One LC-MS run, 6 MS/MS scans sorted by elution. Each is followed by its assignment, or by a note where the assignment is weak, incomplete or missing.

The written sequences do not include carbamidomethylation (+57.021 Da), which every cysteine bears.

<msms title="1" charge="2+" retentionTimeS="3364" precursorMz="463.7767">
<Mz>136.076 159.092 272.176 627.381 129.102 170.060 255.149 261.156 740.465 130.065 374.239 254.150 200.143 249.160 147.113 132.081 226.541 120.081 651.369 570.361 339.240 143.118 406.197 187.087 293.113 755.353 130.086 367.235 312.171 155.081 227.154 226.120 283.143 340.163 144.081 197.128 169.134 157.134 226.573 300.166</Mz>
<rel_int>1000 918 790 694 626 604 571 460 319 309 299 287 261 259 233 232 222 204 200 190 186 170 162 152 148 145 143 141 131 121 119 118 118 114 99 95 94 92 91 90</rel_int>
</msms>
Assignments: 147.113 -> y1 +K, 261.156 -> y2 +N, 374.239 -> y3 +I, 570.361 -> y5 +PV, 627.381 -> y6 +G, 740.465 -> y7 +L, 129.102 -> y1-H2O, 130.086 -> y1-NH3, 272.176 -> a2, 254.150 -> GPV internal, 367.235 -> LGPV internal, 159.092 -> immonium W
Matches:
1. WLGPVINK, probability 99%
Mods: none | Chemical formula: C45H71N11O10 | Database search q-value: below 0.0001 | From protein: L-glutamate gamma-semialdehyde dehydrogenase (Ferpe_1995, H9UEV0) | Protein positions: 366-373 | Precursor neutral mass: 925.539 Da | Termini: one end was not made by the enzyme | Order taken from the database: P4-V5

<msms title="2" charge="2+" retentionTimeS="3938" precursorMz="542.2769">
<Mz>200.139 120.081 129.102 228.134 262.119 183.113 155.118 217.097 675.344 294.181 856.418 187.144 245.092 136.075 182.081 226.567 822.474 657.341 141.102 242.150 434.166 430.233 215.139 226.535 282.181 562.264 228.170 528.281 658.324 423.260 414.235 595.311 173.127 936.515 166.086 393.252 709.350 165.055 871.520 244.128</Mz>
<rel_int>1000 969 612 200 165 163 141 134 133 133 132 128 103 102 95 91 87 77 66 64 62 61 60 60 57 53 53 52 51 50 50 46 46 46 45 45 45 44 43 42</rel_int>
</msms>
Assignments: 182.081 -> y1 +Y, 423.260 -> y3 +KL, 595.311 -> y5 +GD, 709.350 -> y6 +N, 856.418 -> y7 +F, 228.134 -> b2 +NI, 200.139 -> a2, 244.128 -> DK internal, 262.119 -> FN internal, 414.235 -> GDKL internal, 434.166 -> FNGD internal, 120.081 -> immonium F, 136.075 -> immonium Y
Matches:
1. NIFNGDKLY, probability 85%
Mods: none | Chemical formula: C50H74N12O15 | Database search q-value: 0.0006 | From protein: Glutamine synthetase, type I (Ferpe_1870, H9UEH6) | Protein positions: 272-280 | Precursor neutral mass: 1082.539 Da | Termini: one end was not made by the enzyme | Order taken from the database: N1-I2, G5-D6, K7-L8

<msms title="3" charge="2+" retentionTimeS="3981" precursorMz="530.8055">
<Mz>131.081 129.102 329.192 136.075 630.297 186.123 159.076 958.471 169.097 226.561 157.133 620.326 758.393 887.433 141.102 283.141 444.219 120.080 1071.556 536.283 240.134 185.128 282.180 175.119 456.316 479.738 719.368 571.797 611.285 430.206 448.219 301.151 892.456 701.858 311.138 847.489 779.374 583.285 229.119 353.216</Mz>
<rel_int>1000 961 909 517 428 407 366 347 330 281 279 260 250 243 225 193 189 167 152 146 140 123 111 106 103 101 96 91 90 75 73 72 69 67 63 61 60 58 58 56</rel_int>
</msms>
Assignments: 456.316 -> y4, 847.489 -> y7 +YDI, 129.102 -> y1-H2O, 186.123 -> a2, 136.075 -> immonium Y
Matches:
1. NVYDIPVIK, probability 50%
Precursor neutral mass: 1059.596 Da

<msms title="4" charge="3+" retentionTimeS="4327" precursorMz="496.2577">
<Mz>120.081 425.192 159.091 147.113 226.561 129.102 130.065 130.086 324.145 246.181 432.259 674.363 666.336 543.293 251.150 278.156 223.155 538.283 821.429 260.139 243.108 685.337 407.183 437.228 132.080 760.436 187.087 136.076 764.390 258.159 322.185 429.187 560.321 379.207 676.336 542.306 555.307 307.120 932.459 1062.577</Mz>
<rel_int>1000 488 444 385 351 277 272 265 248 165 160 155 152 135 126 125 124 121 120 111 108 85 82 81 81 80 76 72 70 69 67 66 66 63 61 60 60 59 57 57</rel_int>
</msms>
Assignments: 147.113 -> y1 +K, 246.181 -> y2 +V, 432.259 -> y3 +W, 560.321 -> y4 +Q, 674.363 -> y5 +N, 821.429 -> y6 +F, 1062.577 -> y8 +IQ, 425.192 -> b3 +TWH, 538.283 -> b4 +I, 666.336 -> b5 +Q, 129.102 -> y1-H2O, 130.086 -> y1-NH3, 542.306 -> y4-H2O, 543.293 -> y4-NH3, 932.459 -> y7-NH3, 407.183 -> b3-H2O, 260.139 -> a2, 223.155 -> HI-CO internal, 243.108 -> NQ internal, 251.150 -> HI internal, 324.145 -> WH internal, 379.207 -> HIQ internal, 429.187 -> NQW internal, 437.228 -> WHI internal, 120.081 -> immonium F, 159.091 -> immonium W
Matches:
1. TWHIQFNQWVK, probability 99%
Mods: none | Chemical formula: C72H99N19O16 | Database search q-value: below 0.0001 | From protein: Beta-glucanase/beta-glucan synthetase (Ferpe_0450, H9UAP7) | Protein positions: 106-116 | Precursor neutral mass: 1485.751 Da | Termini: one end was not made by the enzyme | Order taken from the database: T1-H3

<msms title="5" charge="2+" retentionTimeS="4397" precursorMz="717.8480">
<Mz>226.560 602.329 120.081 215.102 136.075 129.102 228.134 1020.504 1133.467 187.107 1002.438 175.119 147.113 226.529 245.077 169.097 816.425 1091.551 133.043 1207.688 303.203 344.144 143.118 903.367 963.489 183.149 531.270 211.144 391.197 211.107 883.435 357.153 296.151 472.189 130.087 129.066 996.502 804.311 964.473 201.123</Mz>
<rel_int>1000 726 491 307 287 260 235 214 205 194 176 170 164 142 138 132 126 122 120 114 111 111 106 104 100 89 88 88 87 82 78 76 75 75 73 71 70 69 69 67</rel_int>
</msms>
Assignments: 147.113 -> y1 +K, 303.203 -> y3 +GV, 602.329 -> y5 +PW[Oxidation], 816.425 -> y7 +VD, 963.489 -> y8 +F, 1020.504 -> y9 +G, 1091.551 -> y10 +A, 215.102 -> b2 +VD, 344.144 -> b3 +E, 129.102 -> y1-H2O, 130.087 -> y1-NH3, 187.107 -> a2, 357.153 -> PW[Oxidation]G internal, 120.081 -> immonium F
Matches:
1. VDEAGFVDPW[Oxidation]GVK, probability 70%
Precursor neutral mass: 1433.681 Da

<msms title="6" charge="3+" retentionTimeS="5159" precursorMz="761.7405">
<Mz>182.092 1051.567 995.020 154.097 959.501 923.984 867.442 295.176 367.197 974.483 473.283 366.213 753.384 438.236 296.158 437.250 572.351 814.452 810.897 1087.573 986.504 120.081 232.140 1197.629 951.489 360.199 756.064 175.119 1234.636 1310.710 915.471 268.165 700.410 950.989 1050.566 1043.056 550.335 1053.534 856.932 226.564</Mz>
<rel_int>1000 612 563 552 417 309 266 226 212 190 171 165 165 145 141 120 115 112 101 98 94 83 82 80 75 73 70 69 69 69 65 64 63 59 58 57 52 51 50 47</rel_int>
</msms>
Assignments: no assignments
Matches: not identified
Precursor neutral mass: 2282.200 Da

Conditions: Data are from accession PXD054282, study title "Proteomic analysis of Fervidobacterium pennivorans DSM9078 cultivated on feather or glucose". The material is from Fervidobacterium pennivorans DSM 9078. Proteins were extracted by bead-beating, briefly run into SDS-PAGE as a single band, alkylated and digested with trypsin. Peptides were analysed on an Orbitrap Exploris 480 in data-dependent mode and quantified by spectral counting. Recorded for this sample: strain: DSM 9078; genome: CP003260. Proteins were subjected to digestion with trypsin. Spectra from Orbitrap Exploris 480.